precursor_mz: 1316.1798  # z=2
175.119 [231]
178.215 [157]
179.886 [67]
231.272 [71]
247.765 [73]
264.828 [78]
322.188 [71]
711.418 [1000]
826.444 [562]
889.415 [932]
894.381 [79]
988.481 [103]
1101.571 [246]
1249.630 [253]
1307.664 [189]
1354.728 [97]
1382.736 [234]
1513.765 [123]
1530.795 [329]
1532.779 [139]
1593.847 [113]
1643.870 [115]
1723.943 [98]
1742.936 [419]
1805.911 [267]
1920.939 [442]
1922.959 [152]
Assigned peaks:
- 175.119: y1
- 711.418: y5
- 826.444: y6
- 1249.630: y10
- 1530.795: y13
- 1643.870: y14
- 1742.936: y15
- 889.415: b7
- 988.481: b8
- 1101.571: b9
- 1382.736: b12
- 1593.847: b14
- 1805.911: b16
- 1920.939: b17
- 1513.765: y13-NH3
- 1307.664: precursor-NH3²⁺
Assignment: FRENVQDVLPALPNPDDYFLLR
Match confidence: high
Also possible: -
Modified residues: none
Theoretical neutral mass: 2630.3493 Da
Precursor mass error: -1.6 ppm
Measured neutral mass: 2630.345 Da
Order not fixed by the main ion series: F1-D7, P10-L12, P13-N14, P15-D16, Y18-L21

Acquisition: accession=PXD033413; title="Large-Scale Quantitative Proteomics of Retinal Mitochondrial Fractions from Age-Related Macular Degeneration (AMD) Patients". The sample analysed here came from Homo sapiens. Sample conditions: material: retinal pigment epithelium, organelle-enriched fraction; clinical group: early AMD (Minnesota Grading System stage 2). The protein sample was treated with trypsin for digestion. MS instrument: Orbitrap Fusion Lumos.